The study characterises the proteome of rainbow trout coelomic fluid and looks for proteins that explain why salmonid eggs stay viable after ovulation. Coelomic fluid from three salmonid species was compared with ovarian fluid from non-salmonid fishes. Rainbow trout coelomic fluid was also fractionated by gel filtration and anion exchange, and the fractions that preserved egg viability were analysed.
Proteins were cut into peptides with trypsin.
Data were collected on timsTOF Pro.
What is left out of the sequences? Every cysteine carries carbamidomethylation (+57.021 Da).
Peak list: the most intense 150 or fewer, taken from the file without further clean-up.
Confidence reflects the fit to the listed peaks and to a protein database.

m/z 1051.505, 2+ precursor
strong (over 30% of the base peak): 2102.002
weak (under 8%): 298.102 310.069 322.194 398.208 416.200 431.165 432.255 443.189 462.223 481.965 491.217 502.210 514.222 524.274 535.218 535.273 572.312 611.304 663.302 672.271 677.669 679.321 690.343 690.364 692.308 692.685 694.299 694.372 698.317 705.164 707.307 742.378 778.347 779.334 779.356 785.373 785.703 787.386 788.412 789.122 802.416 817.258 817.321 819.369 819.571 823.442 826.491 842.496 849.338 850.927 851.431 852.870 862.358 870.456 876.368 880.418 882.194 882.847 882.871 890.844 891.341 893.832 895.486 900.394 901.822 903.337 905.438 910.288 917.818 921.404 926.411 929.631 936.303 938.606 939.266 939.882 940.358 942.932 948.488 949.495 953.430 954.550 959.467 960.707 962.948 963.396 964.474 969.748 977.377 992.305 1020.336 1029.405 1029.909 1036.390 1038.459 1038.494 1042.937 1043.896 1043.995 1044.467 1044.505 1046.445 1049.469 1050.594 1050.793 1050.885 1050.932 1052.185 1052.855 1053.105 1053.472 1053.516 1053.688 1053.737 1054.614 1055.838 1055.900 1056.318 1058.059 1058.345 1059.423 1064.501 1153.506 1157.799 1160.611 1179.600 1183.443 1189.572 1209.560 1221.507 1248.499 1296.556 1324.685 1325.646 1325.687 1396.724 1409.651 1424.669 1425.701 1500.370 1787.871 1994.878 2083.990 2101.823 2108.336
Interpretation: GQESPAHAFLDQQGGFIGSR
Confidence: 0.60
Neutral mass: 2100.995 Da
Peak annotations: 298.102 = b3-17, 432.255 = y4, 707.307 = b7, 778.347 = b8, 779.356 = b8+i, 802.416 = y15(2+), 850.927 = y16(2+), 851.431 = y16(2+)+i, 1038.494 = b10, 1064.501 = y10, 1153.506 = b11, 1324.685 = y12, 1325.687 = y12+i, 1409.651 = b13, 1787.871 = y17, 2102.002 = precursor